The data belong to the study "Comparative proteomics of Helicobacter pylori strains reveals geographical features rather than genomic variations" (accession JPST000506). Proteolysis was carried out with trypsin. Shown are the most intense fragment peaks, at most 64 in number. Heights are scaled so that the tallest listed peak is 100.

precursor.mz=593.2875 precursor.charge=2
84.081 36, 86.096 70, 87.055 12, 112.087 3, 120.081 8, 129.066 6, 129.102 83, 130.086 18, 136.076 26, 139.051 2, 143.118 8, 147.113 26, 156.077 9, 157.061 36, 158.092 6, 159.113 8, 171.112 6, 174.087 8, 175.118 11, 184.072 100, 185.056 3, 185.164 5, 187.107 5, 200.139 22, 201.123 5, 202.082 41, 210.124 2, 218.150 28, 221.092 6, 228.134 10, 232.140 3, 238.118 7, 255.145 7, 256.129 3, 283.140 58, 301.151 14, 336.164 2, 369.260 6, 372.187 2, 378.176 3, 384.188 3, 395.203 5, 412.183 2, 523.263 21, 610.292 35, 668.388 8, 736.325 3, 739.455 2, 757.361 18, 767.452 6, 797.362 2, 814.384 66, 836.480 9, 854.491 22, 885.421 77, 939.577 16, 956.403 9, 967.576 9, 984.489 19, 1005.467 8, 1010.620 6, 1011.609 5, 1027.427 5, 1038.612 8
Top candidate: [Carbamidomethyl]-GSVAGFSGAYGR (confidence 70%)
Measured neutral mass: 1184.560 Da
What each peak is:
  87.055 a1
  112.087 imm R-NH3
  120.081 imm F
  129.066 int AG
  136.076 imm Y
  143.118 int VA-CO
  158.092 y1-NH3
  159.113 int SV-CO
  171.112 int VA
  174.087 a2
  175.118 y1
  184.072 b2-H2O
  187.107 int SV
  202.082 b2
  221.092 int YG
  228.134 int VAG
  232.140 y2
  283.140 b3-H2O
  301.151 b3
  372.187 b4
  378.176 y3-NH3
  395.203 y3
  523.263 y5
  610.292 y6
  757.361 y7
  797.362 y8-NH3
  814.384 y8
  885.421 y9
  984.489 y10